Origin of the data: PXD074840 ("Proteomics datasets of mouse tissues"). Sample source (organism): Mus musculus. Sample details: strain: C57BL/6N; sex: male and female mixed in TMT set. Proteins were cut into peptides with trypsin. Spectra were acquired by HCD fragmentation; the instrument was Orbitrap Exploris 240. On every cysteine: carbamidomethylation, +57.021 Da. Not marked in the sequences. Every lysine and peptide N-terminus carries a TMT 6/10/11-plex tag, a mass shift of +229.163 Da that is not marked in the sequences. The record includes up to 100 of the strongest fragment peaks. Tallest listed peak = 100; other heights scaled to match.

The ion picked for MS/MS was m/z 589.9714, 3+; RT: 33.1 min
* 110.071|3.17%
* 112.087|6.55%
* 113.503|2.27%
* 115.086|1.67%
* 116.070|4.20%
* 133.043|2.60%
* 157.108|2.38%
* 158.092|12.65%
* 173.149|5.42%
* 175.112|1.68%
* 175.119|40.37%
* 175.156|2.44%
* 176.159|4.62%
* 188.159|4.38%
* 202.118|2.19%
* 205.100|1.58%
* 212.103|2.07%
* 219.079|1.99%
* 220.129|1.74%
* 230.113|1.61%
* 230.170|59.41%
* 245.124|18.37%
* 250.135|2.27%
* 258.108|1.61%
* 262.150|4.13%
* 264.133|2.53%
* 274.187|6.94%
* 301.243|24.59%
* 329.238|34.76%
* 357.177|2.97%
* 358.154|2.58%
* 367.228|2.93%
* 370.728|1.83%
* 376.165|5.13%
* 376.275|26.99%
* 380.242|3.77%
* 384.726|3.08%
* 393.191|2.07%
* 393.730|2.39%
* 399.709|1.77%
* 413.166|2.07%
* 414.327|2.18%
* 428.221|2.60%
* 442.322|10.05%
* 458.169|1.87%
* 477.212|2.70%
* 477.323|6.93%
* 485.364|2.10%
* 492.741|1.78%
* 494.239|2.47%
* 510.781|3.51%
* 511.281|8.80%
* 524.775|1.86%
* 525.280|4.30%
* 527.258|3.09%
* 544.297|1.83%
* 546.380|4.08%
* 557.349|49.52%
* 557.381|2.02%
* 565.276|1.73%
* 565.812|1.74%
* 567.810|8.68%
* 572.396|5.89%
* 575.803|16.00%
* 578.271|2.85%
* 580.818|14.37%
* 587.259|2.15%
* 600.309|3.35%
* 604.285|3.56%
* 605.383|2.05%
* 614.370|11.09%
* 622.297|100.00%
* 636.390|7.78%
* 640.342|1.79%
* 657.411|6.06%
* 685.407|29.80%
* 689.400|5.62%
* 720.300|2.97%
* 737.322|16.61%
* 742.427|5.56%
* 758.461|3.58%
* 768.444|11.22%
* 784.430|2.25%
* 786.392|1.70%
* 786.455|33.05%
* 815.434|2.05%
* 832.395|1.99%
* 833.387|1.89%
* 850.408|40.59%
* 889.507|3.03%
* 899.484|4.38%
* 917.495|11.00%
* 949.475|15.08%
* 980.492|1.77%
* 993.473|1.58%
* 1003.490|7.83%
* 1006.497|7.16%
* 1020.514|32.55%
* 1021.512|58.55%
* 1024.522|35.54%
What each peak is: 175.119: y1 +R, 274.187: y2 +V, 600.309: y5 +NPD, 784.430: y7 +AL, 367.228: b1 +H, 527.258: b2 +C, 264.133: b2++, 640.342: b3 +L, 399.709: b5++ +TG, 428.221: b6++ +G, 492.741: b7++ +E, 157.108: y1-H2O, 158.092: y1-NH3, 110.071: immonium H, 112.087: immonium R-NH3, 133.043: immonium C(cam), 230.170: tag ion
Assignment: HCLTGGEALNPDVR (probable)
Mods: only the fixed ones
Molecular formula: C71[13C]4H123N22[15N]O24S
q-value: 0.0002
Protein match: Acyl-coenzyme A synthetase ACSM5, mitochondrial (Acsm5, Q8BGA8)
Order not fixed by the main ion series: T4-G5, A8-L9, N10-D12
Looks chimeric with: VIDGATMSR (2+), giving 262.150: y2, 393.191: y3, 442.322: b2, 494.239: y4, 557.349: b3, 565.276: y5, 614.370: b4, 622.297: y6, 685.407: b5, 737.322: y7, 786.455: b6, 850.408: y8, 917.495: b7